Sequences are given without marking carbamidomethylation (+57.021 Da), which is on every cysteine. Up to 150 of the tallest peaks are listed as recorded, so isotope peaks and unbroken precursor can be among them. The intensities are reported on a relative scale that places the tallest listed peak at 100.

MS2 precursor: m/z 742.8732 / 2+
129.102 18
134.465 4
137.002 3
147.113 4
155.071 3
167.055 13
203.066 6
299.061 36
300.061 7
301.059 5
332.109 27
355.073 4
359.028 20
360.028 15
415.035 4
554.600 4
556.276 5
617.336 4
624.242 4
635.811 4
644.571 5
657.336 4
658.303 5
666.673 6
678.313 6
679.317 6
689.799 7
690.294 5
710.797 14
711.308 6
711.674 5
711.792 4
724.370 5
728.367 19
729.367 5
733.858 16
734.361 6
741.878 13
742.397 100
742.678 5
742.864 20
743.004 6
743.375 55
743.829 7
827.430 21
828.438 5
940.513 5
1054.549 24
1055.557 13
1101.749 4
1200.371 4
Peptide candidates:
* SDEVNLVATGHQSK	firm
Modifications: none | Theoretical neutral mass: 1483.7267 Da | Protein's organism: Homo sapiens | Neutral mass: 1483.732 Da | Order not fixed by the main ion series: S1-D2, G10-S13
What each peak is: {"129.102": "y1-H2O", "147.113": "y1", "203.066": "b2", "332.109": "b3", "556.276": "y5", "657.336": "y6", "658.303": "b6", "728.367": "y7", "729.367": "y7 isotope", "733.858": "precursor-H2O++", "734.361": "precursor-H2O++ isotope", "742.864": "precursor++", "827.430": "y8", "828.438": "y8 isotope", "940.513": "y9", "1054.549": "y10", "1055.557": "y10 isotope"}

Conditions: The sample material stems from Homo sapiens. The sample: strain: U2OS; treatment: hydroxyurea; time: 2 h; extract: His10-SUMO-2 conjugate purification (denaturing). The digest was prepared with trypsin. Fragmentation was carried out by HCD.